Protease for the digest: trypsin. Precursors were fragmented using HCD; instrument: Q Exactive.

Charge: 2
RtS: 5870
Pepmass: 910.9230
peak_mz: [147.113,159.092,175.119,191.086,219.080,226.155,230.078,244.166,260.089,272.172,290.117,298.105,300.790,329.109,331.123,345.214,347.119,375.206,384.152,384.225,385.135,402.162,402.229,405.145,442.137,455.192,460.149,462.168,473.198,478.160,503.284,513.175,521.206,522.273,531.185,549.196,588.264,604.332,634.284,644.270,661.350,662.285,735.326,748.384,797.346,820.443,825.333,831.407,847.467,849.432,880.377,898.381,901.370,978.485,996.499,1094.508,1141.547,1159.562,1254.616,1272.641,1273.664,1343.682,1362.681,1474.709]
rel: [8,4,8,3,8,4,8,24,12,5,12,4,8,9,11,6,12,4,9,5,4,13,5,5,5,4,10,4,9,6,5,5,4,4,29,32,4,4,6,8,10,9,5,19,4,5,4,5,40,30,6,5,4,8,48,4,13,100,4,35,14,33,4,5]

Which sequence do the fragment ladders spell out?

Precursor (2+) at m/z 910.9230: neutral mass 1819.831 Da.

Here is the y series, read from the C-terminus and starting from water plus a proton (19.018):
y1 147.113: +128.095 = K
y2 244.166: +97.053 = P
y3 345.214: +101.048 = T
y4 402.229: +57.015 = G
y5 503.284: +101.055 = T
y6 604.332: +101.048 = T
y7 661.350: +57.018 = G
y8 748.384: +87.034 = S
y9 849.432: +101.048 = T
y10 996.499: +147.067 = F
y11 1159.562: +163.063 = Y
y12 1272.641: +113.079 = L/I
y13 1343.682: +71.041 = A
y14 1474.709: +131.027 = M
Gap from the last y ion to MH+: 346.13 = perhaps C(+57.02) + W (order unknown)

b fragments, read from the N-terminus, starting with one proton (1.007):
b 260.089: +259.082 = perhaps C(+57.02) + V, or M + Q (order unknown)
b 347.119: +87.030 = S
b 478.160: +131.041 = M
b 549.196: +71.036 = A
b 662.285: +113.089 = L/I
b 825.333: +163.048 = Y

These singly charged ions give only part of the sequence: [259.082 Da]SMALYFTSGTTGTPK. Each L may be isoleucine.

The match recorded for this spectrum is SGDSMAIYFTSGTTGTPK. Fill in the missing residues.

Gap 259.082 -> SGD (259.080)
Calculated mass 1819.830 Da; observed 1819.831 Da.

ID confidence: secure, 99%
Peak assignments:
- 147.113: y1
- 191.086: internal SM-CO
- 219.080: internal SM
- 226.155: y2-H2O
- 244.166: y2
- 260.089: b3
- 290.117: internal SMA
- 329.109: b4-H2O
- 345.214: y3
- 347.119: b4
- 384.225: y4-H2O
- 402.229: y4
- 405.145: internal DSMA
- 460.149: b5-H2O
- 478.160: b5
- 503.284: y5
- 521.206: a6
- 531.185: b6-H2O
- 549.196: b6
- 604.332: y6
- 634.284: a7
- 644.270: b7-H2O
- 661.350: y7
- 662.285: b7
- 748.384: y8
- 797.346: a8
- 825.333: b8
- 831.407: y9-H2O
- 849.432: y9
- 978.485: y10-H2O
- 996.499: y10
- 1141.547: y11-H2O
- 1159.562: y11
- 1272.641: y12
- 1343.682: y13
- 1474.709: y14